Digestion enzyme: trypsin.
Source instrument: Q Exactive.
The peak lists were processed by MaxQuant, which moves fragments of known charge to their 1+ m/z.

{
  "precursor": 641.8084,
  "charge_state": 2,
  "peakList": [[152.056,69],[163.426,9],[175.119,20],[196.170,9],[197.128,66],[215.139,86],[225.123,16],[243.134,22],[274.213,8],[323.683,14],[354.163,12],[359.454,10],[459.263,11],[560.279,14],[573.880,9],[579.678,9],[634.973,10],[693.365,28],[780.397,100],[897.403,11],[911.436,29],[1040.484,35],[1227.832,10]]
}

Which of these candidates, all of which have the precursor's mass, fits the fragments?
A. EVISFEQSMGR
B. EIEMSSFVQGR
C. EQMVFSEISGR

B fits best. Matching b and y ions: 2 for A, 7 for B and 1 for C.

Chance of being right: 99%
Fragment matches: y1 175.119; a2 215.139; b2-H2O 225.123; b2 243.134; b3-H2O 354.163; y4 459.263; y6 693.365; y7 780.397; y8 911.436; y9 1040.484